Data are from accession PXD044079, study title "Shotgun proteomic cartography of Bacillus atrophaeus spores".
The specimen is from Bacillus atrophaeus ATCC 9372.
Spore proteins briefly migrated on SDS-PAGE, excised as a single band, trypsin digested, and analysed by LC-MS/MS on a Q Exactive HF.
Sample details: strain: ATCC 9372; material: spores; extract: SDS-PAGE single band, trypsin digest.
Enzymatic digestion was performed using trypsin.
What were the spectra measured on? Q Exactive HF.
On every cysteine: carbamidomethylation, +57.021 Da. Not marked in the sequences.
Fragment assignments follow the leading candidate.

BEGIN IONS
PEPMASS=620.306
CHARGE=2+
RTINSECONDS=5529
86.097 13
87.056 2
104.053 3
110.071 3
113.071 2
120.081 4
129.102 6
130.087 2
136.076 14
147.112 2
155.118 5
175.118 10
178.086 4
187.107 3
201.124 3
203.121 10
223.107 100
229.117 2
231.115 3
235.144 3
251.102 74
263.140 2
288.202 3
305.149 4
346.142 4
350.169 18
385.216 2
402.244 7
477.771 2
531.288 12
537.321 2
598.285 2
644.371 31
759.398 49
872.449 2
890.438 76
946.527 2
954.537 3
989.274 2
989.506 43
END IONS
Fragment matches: 175.12 -> y1 | 288.20 -> y2 | 402.24 -> y3 | 531.29 -> y4 | 644.37 -> y5 | 759.40 -> y6 | 890.44 -> y7 | 989.51 -> y8 | 251.10 -> b2 | 350.17 -> b3 | 385.22 -> y3-NH3 | 223.11 -> a2 | 201.12 -> int. DL-CO | 203.12 -> int. VM-CO | 229.12 -> int. DL | 231.12 -> int. VM | 235.14 -> int. YV-CO | 263.14 -> int. YV | 346.14 -> int. VMD | 86.10 -> imm(L/I) | 87.06 -> imm(N) | 104.05 -> imm(M) | 136.08 -> imm(Y)
Interpretation: SYVMDLENIR (0.99)
Theoretical neutral mass: 1238.5965 Da
Explained intensity: 91%
Source protein: ABC transporter domain-containing protein (BATR1942_20275, A0ABM5M4A2)
Position in protein: 2-11
Protein's organism: Bacillus atrophaeus
Residues whose order the peaks leave open: S1-Y2